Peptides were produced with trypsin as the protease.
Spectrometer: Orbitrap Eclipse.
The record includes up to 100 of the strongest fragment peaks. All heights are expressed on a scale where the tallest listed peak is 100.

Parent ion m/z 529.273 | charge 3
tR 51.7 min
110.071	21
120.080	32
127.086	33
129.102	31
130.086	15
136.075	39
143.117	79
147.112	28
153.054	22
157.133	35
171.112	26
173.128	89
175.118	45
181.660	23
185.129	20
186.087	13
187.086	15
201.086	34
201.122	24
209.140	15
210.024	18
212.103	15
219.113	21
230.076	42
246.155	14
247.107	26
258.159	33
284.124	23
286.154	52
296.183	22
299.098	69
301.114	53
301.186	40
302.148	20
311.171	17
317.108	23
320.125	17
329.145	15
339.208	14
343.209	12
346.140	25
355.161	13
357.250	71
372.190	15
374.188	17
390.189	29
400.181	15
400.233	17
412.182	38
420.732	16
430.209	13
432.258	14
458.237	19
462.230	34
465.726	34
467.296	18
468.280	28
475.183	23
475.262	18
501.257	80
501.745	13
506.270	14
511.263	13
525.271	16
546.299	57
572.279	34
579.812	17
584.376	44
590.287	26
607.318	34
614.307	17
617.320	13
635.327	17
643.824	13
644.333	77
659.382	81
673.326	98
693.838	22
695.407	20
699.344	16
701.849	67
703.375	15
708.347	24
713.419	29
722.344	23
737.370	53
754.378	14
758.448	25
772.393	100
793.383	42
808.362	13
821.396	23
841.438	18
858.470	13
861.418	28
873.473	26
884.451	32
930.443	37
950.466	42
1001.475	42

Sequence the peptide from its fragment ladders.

Neutral precursor mass: 1584.797 Da, from m/z 529.273 at charge 3+.

From a start of water plus a proton (19.018), the y ions read from the C-terminal end:
y1 175.118: +156.100 = R
y2 246.155: +71.037 = A
y3 343.209: +97.054 = P
y4 506.270: +163.061 = Y
y5 607.318: +101.048 = T
y6 722.344: +115.026 = D
y7 793.383: +71.039 = A
y8 930.443: +137.060 = H
y9 1001.475: +71.032 = A
Step from the final y ion to the whole peptide (MH+): 584.33 = an unread stretch

Together the steps give (584.33 Da)AHADTYPAR, with each open stretch written as its mass.

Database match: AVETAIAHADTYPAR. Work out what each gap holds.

584.33 Da is AVETAI, whose residues add up to 584.317.
The peptide's calculated mass is 1584.790 Da.

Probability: 99%
Annotated peaks:
a2 143.117
y1 175.118
y7 793.383
y9 1001.475
imm. Y 136.075
y8 930.443
y8(2+) 465.726
y5 607.318
b2 171.112
y5-NH3 590.287
y13(2+) 708.347
y6 722.344
imm. H 110.071
y13-H2O(2+) 699.344
y2 246.155
y4 506.270
y12(2+) 643.824
y3 343.209
Likely co-fragmented peptide: ANDVIAAATGR (2+), giving b2 186.087, b3 301.114, b4 400.181, y5 475.262, y6 546.299, y7 659.382, y8 758.448, y9 873.473, b10 884.451